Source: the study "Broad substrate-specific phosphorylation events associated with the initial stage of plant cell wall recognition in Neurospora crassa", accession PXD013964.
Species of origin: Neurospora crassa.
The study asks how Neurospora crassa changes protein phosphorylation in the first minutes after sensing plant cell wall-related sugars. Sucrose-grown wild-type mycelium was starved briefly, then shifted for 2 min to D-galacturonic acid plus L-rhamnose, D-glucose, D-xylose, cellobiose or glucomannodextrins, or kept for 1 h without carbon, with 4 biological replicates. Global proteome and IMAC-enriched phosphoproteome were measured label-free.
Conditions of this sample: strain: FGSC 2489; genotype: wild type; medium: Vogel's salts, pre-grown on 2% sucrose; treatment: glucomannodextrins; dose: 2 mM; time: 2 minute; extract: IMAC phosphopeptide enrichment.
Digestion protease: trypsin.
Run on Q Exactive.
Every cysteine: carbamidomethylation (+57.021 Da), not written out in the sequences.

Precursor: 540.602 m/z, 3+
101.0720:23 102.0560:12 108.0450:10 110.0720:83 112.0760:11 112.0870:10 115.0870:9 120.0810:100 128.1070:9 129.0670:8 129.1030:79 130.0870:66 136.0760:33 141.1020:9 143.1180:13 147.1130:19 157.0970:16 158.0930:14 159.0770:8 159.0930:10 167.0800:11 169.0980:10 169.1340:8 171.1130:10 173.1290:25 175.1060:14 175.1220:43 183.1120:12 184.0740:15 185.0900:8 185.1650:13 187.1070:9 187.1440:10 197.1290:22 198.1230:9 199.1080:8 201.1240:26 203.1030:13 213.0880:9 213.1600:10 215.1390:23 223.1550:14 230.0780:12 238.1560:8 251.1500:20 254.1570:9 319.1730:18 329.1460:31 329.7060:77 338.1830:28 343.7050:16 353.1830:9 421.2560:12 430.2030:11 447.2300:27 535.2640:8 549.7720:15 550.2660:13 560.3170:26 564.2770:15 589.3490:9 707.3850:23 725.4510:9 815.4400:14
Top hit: HLGLVS[+79.9663]PEFLQGSR (confidence 99%)
Mods: phosphorylation on S6; Theoretical neutral mass: 1618.7869 Da; Matched intensity: 37%; Species: Neurospora crassa; Residues the ladder does not order: H1-L2, G3-L4, V5-E8, G12-S13
Fragment annotation: imm Q = 101.0720; imm E = 102.0560; imm H = 110.0720; imm R-NH3 = 112.0870; imm F = 120.0810; y1-NH3 = 158.0930; y1 = 175.1220; a2 = 223.1550; b2 = 251.1500; y3 = 319.1730; b7-H3PO4²⁺ = 343.7050; b4 = 421.2560; y4-NH3 = 430.2030; y4 = 447.2300; y5 = 560.3170; b6-H3PO4 = 589.3490; y6 = 707.3850; b8-H3PO4 = 815.4400